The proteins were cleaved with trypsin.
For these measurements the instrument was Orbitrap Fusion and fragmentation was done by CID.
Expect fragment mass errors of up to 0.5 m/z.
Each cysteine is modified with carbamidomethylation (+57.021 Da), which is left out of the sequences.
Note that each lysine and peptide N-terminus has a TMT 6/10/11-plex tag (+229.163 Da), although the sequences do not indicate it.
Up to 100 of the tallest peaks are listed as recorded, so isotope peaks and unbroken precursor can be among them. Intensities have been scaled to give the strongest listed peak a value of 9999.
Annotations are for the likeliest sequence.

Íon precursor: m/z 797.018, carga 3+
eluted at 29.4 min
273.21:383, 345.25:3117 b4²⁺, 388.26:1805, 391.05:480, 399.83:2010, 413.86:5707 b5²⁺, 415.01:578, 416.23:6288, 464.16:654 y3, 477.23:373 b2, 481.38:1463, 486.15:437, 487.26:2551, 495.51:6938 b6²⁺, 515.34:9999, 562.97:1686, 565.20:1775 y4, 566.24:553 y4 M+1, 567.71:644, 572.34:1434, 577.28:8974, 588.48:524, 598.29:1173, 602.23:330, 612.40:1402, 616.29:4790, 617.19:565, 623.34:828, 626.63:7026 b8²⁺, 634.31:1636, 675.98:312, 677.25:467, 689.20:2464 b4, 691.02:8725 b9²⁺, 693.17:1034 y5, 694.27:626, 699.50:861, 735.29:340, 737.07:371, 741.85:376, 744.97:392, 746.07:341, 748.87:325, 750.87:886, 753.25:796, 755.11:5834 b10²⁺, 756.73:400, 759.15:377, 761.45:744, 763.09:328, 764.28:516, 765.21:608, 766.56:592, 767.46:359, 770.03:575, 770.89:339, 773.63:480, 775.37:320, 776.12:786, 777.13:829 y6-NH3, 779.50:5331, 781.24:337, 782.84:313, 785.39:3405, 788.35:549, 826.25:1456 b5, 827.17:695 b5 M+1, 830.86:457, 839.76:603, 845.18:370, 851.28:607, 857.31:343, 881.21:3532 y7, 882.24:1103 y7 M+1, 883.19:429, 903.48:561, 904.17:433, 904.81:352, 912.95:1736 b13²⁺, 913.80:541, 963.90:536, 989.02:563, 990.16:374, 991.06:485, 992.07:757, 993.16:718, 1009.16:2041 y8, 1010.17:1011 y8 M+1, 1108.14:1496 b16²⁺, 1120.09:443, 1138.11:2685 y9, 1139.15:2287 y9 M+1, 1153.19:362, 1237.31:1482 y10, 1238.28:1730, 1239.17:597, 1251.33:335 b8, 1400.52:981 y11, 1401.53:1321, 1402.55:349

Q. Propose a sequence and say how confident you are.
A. SCPDHYYVEQSTQTCER (0.99)

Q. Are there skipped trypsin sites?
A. Zero missed sites.

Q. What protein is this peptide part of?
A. Proprotein convertase subtilisin/kexin type 5 (PCSK5, Q92824), residues 1603 to 1619.

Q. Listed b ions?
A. b2, b4, b5, b6, b8, b9, b10, b13 and b16.

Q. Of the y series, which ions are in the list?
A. y3, y4, y5, y7, y8, y9, y10 and y11.